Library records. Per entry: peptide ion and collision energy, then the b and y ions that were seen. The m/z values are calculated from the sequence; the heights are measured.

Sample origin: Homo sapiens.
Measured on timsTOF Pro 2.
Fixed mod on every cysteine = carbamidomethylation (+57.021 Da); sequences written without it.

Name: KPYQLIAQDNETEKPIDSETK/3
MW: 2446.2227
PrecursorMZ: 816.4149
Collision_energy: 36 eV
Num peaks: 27
226.155 30 b2+
248.160 55 y2+
459.251 66 y8++
464.235 72 y4+
517.277 40 b4+
529.287 35 b9++
574.296 69 y10++
638.817 78 y11++
650.830 69 b11++
695.838 93 y12++
701.354 10 b12++
743.445 67 b6+
765.875 89 b13++
789.399 51 y7+
814.482 33 b7+
817.381 35 y14++
829.923 53 b14++
852.900 57 y15++
942.541 15 b8+
965.984 84 y17++
992.505 100 b17++
1046.536 39 y9+
1057.568 37 b9+
1100.542 38 b19++
1151.066 26 b20++
1160.071 63 y20++
1530.743 16 b13+

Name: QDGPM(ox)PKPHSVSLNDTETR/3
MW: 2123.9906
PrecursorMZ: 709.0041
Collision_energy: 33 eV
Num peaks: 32
276.167 64 y2+
398.167 48 b4+
405.209 43 y3+
502.735 62 b9++
506.257 83 y4+
517.759 51 y9++
545.202 66 b5+
546.251 43 b10++
561.275 61 y10++
595.785 55 b11++
621.284 86 y5+
629.805 55 y11++
639.301 31 b12++
678.331 71 y12++
695.843 61 b13++
735.327 42 y6+
742.379 41 y13++
752.864 36 b14++
790.905 100 y14++
810.378 43 b15++
848.411 66 y7+
912.949 52 y16++
925.423 40 b17++
935.443 52 y8+
941.460 65 y17++
975.947 6 b18++
998.973 42 y18++
1034.511 45 y9+
1091.494 35 b10+
1121.543 34 y10+
1258.602 36 y11+
1355.655 32 y12+

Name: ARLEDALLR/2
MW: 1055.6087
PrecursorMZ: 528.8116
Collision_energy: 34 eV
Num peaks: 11
288.203 9 y2+
401.287 26 y3+
470.272 22 b4+
472.324 26 y4+
585.299 100 b5+
587.351 30 y5+
656.336 61 b6+
716.394 66 y6+
769.420 99 b7+
829.478 68 y7+
882.504 54 b8+

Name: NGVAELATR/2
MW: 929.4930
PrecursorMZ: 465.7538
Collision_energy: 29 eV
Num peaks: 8
276.167 40 y2+
347.204 73 y3+
460.288 38 y4+
471.220 39 b5+
589.330 51 y5+
660.367 95 y6+
759.436 100 y7+
816.457 28 y8+

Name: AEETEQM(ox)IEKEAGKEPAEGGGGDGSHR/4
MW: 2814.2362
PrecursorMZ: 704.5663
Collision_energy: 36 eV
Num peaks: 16
399.210 51 y3+
431.177 44 b4+
456.231 56 y4+
464.697 100 y10++
548.742 69 y12++
571.258 45 y5+
628.280 32 y6+
685.301 65 y7+
741.340 71 y16++
742.323 32 y8+
799.344 48 y9+
869.909 74 y18++
928.387 67 y10+
948.398 50 b8+
999.424 16 y11+
1096.477 36 y12+

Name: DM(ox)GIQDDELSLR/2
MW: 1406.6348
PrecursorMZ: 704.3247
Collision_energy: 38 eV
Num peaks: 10
320.091 83 b3+
375.235 100 y3+
433.175 31 b4+
488.319 65 y4+
847.416 89 y7+
920.330 68 b8+
975.474 53 y8+
1088.558 95 y9+
1145.580 91 y10+
1233.530 15 b11+

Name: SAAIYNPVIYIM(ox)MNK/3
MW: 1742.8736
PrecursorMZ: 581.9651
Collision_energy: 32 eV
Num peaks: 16
230.114 82 b3+
343.198 47 b4+
408.193 39 y6++
506.261 43 b5+
514.269 24 y8++
539.232 48 y4+
562.796 67 y9++
620.304 61 b6+
652.316 96 y5+
717.357 44 b7+
815.379 100 y6+
816.425 65 b8+
928.463 90 y7+
929.509 20 b9+
1092.572 39 b10+
1124.584 33 y9+